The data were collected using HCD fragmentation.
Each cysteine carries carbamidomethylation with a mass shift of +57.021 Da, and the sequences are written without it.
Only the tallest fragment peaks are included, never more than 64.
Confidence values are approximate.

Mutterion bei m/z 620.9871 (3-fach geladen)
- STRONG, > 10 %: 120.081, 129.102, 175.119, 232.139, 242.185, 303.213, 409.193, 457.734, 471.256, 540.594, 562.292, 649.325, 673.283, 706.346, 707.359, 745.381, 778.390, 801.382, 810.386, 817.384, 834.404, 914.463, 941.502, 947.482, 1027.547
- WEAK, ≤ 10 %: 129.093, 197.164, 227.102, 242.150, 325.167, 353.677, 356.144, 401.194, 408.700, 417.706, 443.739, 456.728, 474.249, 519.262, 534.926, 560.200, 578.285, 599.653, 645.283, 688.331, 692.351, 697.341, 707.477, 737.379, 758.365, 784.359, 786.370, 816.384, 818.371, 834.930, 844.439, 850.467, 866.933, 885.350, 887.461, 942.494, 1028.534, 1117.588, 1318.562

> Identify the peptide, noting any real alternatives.
KLPEEM(+15.99)GLLQGSSGDKR
P(correct): 0.99

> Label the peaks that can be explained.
{"y1+": 175.119, "internal PE": 227.102, "internal LQ": 242.150, "b2+": 242.185, "y2+": 303.213, "y6++": 325.167, "y7++": 353.677, "internal PEE": 356.144, "b7++": 401.194, "y8-H2O++": 408.700, "y8-NH3++": 409.193, "y8++": 417.706, "b8++": 457.734, "y9++": 474.249, "y15+++": 540.594, "internal PEEM(+15.99)G": 560.200, "y5+": 562.292, "y16+++": 578.285, "parent-CH4SO+++": 599.653, "y6+": 649.325, "internal PEEM(+15.99)GL": 673.283, "y7-H2O+": 688.331, "y13++": 697.341, "y7+": 706.346, "b7-CH4SO+": 737.379, "y15-CH4SO++": 778.390, "b7-NH3+": 784.359, "b7+": 801.382, "y15++": 810.386, "y8-NH3+": 817.384, "y8+": 834.404, "y16-CH4SO++": 834.930, "b8-CH4SO+": 850.467, "y16++": 866.933, "b8+": 914.463, "y9+": 947.482, "b9+": 1027.547, "y11+": 1117.588}